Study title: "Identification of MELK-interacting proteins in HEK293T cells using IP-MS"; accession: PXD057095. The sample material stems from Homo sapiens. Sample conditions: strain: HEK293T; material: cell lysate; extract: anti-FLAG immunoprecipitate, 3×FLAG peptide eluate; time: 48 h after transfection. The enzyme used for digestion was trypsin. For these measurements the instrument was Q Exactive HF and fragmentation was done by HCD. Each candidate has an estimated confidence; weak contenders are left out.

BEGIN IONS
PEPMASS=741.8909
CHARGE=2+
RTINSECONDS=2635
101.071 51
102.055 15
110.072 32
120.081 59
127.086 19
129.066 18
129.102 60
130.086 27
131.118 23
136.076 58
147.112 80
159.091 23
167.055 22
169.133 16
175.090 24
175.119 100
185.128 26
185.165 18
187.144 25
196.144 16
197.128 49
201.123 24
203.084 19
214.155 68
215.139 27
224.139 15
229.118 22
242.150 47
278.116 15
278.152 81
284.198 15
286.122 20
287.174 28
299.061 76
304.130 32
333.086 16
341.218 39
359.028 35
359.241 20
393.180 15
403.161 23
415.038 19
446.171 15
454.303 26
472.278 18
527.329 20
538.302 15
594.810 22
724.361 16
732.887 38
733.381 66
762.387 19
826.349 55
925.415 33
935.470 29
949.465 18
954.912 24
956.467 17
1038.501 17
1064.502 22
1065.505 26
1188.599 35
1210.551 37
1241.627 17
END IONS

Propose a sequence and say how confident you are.
#1 QIATLH(cam)AQVADMK | good, 90%

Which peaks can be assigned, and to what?
101.071: a(1); 110.072: Imm-H; 129.102: y(1)-18; 130.086: y(1)-17; 147.112: y(1); 214.155: a(2); 224.139: b(2)-18; 242.150: b(2); 278.152: y(2); 393.180: y(3); 594.810: b(11)-17^2+; 732.887: p-18^2+; 733.381: p-17^2+; 762.387: y(7); 956.467: y(8); 1188.599: b(11)-17; 1241.627: y(11)

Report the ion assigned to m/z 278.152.
The peak at m/z 278.152 is y(2): the last 2 residues (MK), charge 1+.

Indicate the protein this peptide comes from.
Myosin-9 (MYH9, P35579), residues 1358 to 1370.

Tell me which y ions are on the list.
y1, y2, y3, y7, y8 and y11.